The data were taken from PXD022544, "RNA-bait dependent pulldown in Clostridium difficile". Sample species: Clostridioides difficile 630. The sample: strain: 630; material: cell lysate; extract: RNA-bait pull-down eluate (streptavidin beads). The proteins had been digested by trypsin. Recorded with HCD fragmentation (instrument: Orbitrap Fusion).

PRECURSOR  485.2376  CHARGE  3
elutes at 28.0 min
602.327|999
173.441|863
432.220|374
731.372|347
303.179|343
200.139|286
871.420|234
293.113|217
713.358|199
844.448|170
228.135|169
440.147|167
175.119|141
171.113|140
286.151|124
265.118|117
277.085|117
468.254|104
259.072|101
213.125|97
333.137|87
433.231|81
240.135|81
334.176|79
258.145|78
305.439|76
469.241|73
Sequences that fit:
- AVYEM(+15.99)LEGLEQR (very high, 99%)
Molecular formula: C62H100N16O22S | Error: -0.6 ppm | Explained intensity: 60% | Bonds covered: 8 of 11 | Protein match: Cysteine synthase (cysK, Q186F0) | Organism: Clostridioides difficile | Measured neutral mass: 1452.691 Da
Identified fragments:
  171.113 b2
  175.119 y1
  265.118 int(YE-CO)
  277.085 int(EM(+15.99))
  286.151 y2-NH3
  293.113 int(YE)
  303.179 y2
  334.176 b3
  432.220 y3
  440.147 int(YEM(+15.99))
  602.327 y5
  713.358 y6-H2O
  731.372 y6
  844.448 y7